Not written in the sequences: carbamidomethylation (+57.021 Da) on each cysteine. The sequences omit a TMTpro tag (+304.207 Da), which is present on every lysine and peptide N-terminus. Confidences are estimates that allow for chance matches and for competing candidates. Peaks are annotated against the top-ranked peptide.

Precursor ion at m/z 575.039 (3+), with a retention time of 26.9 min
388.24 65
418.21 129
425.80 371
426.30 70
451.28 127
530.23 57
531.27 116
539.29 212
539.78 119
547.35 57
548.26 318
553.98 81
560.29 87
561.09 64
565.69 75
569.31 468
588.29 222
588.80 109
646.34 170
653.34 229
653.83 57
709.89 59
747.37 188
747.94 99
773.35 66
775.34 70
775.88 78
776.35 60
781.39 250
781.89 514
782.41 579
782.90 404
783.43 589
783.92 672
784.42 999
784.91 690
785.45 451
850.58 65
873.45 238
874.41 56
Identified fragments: 451.28 (y1+ +K) | 548.26 (y2+ +P) | 873.45 (y5+ +PNN) | 653.34 (y6++ +K) | 418.21 (b1+ +I) | 850.58 (b2+ +K) | 425.80 (b2++) | 588.29 (b5++ +PNN) | 530.23 (y2-H2O+) | 531.27 (b4++ or y2-NH3+) | 569.31 (prec-H2O+++) | 874.41 (y5+ M+1)
First choice: IKPNNPK
Match probability: 99%
Lower-ranked matches: none in contention
PTMs: only the fixed ones | Chemical formula: C60[13C]21H138N14[15N]6O19 | Monoisotopic mass: 1722.0974 Da | Protein's organism: Homo sapiens | Measured neutral mass: 1722.095 Da | Stretches of unproven order: P3-N5

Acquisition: The biological source of the sample is Homo sapiens. Sample conditions: strain: Ramos; material: cells; extract: streptavidin enrichment of probe-labelled proteins (protein-directed ABPP); method: TMT multiplex, MS3, Orbitrap; multiplexed conditions: DMSO or competitors FWG-1A, FWG-1B, FWG-2A, FWG-2B (50 µM, 3 h) followed by alkyne probes FWG-3A, FWG-3B, FWG-4A, FWG-4B (10 µM, 1 h); fraction: 10. The proteins underwent trypsin digestion. Which fragmentation method? CID. Fragments were measured at unit resolution, so match them within 0.5 m/z.